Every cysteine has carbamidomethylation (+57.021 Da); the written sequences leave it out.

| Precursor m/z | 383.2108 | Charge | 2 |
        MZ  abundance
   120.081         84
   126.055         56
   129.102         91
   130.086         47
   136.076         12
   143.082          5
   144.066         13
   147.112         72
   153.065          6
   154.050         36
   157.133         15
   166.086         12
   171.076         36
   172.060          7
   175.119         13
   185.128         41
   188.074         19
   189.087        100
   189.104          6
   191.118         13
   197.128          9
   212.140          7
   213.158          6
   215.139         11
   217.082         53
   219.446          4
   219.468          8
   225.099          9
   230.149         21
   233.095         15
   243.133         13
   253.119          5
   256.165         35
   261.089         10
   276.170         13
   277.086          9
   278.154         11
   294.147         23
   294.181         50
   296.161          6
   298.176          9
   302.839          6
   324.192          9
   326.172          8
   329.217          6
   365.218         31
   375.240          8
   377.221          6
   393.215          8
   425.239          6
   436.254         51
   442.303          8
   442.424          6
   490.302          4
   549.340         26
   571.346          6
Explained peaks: y1+ at 147.112, y2+ at 294.181, y3+ at 365.218, y4+ at 436.254, y5+ at 549.340, b2+ at 217.082, y1-H2O+ at 129.102, y1-NH3+ at 130.086, y2-H2O+ at 276.170, a2+ at 189.087, int(AA) at 143.082, int(IA-CO) at 157.133, int(IA) at 185.128, int(EI-CO) at 215.139, int(EI) at 243.133, int(IAA) at 256.165, F immonium at 120.081
Interpretation: SEIAAFK [0.99]
Precursor error: +0.3 ppm | Share of listed intensity explained: 61% | Backbone bonds with an ion: 5 of 6 | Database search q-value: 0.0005 | Precursor neutral mass: 764.407 Da

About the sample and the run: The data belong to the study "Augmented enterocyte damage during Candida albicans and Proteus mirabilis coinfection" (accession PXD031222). Species listed for the study: Candida albicans and Proteus mirabilis HI4320. Sample details: strain: HI4320; medium: KBM cell culture medium; treatment: none (unconditioned medium); time: 5 h. The proteins were cleaved with trypsin. The instrument used was Q Exactive HF.